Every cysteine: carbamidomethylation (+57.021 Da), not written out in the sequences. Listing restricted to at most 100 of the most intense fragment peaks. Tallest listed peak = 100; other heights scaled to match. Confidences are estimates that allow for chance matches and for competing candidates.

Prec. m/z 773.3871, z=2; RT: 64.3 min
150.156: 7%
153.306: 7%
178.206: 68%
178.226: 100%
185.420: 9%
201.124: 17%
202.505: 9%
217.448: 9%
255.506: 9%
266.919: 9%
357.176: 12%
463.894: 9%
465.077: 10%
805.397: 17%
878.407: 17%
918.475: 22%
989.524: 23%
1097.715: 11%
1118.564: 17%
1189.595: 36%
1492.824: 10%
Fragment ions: y9 at 1189.60; y7 at 989.52; y6 at 918.48; y8 at 1118.56; y5 at 805.40; a2 at 201.12; b3 at 357.18
Interpretation: DLQAEALCK[GG]LDR (very likely, 90%)
Mods: a diglycine remnant of ubiquitin on K9
Chemical formula: C63H108N20O23S
Calculated monoisotopic mass: 1544.7617 Da
Precursor error: -1.3 ppm
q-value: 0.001
Neutral mass: 1544.760 Da
Order taken from the database: D1-Q3, C8-R12

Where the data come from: Organism(s): Homo sapiens. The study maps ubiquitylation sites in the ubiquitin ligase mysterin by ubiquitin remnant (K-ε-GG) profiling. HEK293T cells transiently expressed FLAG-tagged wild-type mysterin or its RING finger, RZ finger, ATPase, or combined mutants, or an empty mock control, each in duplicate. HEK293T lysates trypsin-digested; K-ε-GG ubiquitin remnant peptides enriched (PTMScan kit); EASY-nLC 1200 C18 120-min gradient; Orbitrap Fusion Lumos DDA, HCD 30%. Sample details: strain: HEK293T; material: cells; genotype: mysterin wild type overexpression; extract: K-ε-GG ubiquitin remnant peptide enrichment. The protease used was trypsin. Fragment spectra were generated by HCD and measured on Orbitrap Fusion Lumos.